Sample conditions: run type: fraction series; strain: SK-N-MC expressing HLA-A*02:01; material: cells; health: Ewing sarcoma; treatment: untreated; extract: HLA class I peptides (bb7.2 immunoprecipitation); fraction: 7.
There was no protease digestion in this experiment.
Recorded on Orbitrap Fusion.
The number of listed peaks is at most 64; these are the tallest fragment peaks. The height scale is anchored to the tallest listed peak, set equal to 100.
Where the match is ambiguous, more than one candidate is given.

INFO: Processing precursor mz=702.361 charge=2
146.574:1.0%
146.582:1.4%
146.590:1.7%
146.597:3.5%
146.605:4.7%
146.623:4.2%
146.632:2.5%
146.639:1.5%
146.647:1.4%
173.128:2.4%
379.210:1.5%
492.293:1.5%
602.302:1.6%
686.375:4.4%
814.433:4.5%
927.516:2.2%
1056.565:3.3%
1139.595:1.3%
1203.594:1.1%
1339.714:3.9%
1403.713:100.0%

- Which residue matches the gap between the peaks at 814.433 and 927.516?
  The residue mass of leucine or isoleucine (L/I) is 113.084, which matches the gap of 113.083.

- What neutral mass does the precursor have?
  Result 1402.707 Da; calc: (m/z − 1.00728) × 2.

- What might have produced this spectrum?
  SLM[+15.9949]ELQGHIGRF
Match probability: 0.99
Lower-ranked matches: -

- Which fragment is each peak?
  [(173.128, "a2"), (379.210, "y3"), (492.293, "y4"), (602.302, "y10(2+)"), (686.375, "y6"), (814.433, "y7"), (927.516, "y8"), (1056.565, "y9"), (1139.595, "y10-CH4SO"), (1203.594, "y10"), (1403.713, "prec")]

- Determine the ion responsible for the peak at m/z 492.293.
  The ion y4 accounts for m/z 492.293: the last 4 residues (IGRF), charge 1+.